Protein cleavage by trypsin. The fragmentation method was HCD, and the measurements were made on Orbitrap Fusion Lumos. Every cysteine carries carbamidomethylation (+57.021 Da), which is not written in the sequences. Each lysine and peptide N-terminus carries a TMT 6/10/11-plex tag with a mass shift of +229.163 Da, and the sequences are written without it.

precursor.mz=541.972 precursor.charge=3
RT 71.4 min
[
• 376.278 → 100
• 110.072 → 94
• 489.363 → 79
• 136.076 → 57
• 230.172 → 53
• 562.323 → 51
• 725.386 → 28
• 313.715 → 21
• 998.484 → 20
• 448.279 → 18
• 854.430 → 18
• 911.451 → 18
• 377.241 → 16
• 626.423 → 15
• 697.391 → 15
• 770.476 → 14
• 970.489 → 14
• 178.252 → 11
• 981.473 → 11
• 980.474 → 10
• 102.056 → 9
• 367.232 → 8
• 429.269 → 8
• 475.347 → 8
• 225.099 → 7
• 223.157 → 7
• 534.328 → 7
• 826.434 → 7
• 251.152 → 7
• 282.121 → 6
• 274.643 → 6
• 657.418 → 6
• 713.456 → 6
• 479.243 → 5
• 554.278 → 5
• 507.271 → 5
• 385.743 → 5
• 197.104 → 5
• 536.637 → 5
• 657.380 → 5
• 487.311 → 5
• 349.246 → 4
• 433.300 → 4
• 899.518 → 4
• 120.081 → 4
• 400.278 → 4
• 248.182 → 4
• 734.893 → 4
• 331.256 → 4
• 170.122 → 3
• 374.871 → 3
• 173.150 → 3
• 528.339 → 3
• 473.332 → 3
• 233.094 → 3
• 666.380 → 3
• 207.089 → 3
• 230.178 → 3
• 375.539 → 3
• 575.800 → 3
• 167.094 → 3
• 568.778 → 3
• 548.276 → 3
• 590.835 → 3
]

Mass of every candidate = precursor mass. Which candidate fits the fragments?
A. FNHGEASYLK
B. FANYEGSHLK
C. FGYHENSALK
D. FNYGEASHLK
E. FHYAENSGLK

B; FANYEGSHLK. Count the b and y ions that match: 3 for A, 15 for B, 3 for C, 8 for D and 3 for E.

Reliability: near certain
Peak annotations: 376.28 -> y1, 110.07 -> imm H, 489.36 -> y2, 136.08 -> imm Y, 230.17 -> tag ion, 562.32 -> b3, 725.39 -> b4, 313.72 -> y3²⁺, 998.48 -> b7, 448.28 -> b2, 854.43 -> b5, 911.45 -> b6, 377.24 -> b1, 626.42 -> y3, 697.39 -> a4, 770.48 -> y5, 970.49 -> a7, 981.47 -> b7-H2O isotope, 980.47 -> b7-H2O, 102.06 -> imm E, 225.10 -> internal SH, 223.16 -> internal HL-CO, 534.33 -> a3, 826.43 -> a5, 251.15 -> internal HL, 282.12 -> internal GSH, 713.46 -> y4, 385.74 -> y5²⁺, 197.10 -> internal SH-CO, 349.25 -> a1, 899.52 -> y6, 120.08 -> imm F, 207.09 -> internal SH-H2O